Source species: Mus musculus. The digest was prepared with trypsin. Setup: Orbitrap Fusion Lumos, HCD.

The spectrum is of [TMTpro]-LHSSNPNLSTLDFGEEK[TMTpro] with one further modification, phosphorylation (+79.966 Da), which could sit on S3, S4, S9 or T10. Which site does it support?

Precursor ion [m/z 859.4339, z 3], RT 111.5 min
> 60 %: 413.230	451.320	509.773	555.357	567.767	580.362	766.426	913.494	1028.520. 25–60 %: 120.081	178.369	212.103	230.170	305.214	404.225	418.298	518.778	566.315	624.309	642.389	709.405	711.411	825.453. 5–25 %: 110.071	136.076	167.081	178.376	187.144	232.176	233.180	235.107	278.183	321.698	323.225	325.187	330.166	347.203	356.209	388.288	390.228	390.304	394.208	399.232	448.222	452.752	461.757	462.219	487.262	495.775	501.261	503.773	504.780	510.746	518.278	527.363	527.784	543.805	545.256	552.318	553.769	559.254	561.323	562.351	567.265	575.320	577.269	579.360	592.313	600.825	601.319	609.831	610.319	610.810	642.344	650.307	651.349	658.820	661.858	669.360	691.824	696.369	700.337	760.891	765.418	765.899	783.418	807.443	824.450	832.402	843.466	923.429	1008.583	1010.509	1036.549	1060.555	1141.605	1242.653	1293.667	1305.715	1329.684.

Placement on S4 fits b3++ at 321.698 and b3 at 642.389; placement on S3 does not. Looking at b7++ at 567.767, b8++ at 624.309 and y9 at 1329.684, the match is with S4, not with S9. ion(s): b7++ at 567.767, b8++ at 624.309 and y9 at 1329.684 | fits: S4 | does not fit: T10. The position is S4, as in [TMTpro]-LHSS[Phospho]NPNLSTLDFGEEK[TMTpro].

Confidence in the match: high, 98%
Interpreted peaks: 110.071 -> H immonium, 120.081 -> F immonium, 212.103 -> int NP, 278.183 -> b2++, 305.214 -> tag ion, 321.698 -> b3++, 325.187 -> int PNL, 330.166 -> int TLD, 356.209 -> b4-H3PO4++, 390.304 -> a1, 413.230 -> b5-H3PO4++, 418.298 -> b1, 451.320 -> y1, 461.757 -> b6-H3PO4++, 462.219 -> b5++, 510.746 -> b6++, 518.778 -> b7-H3PO4++, 527.363 -> a2, 555.357 -> b2, 559.254 -> b7-NH3++, 562.351 -> y2-H2O, 567.767 -> b7++, 575.320 -> b8-H3PO4++, 580.362 -> y2, 624.309 -> b8++, 642.389 -> b3, 658.820 -> b9-H2O++, 669.360 -> b10-H3PO4++, 709.405 -> y3, 711.411 -> b4-H3PO4, 766.426 -> y4, 783.418 -> b12-H3PO4++, 825.453 -> b5-H3PO4, 832.402 -> b12++, 913.494 -> y5, 923.429 -> b5, 1010.509 -> y6-H2O, 1028.520 -> y6, 1036.549 -> b7-H3PO4, 1141.605 -> y7, 1242.653 -> y8, 1329.684 -> y9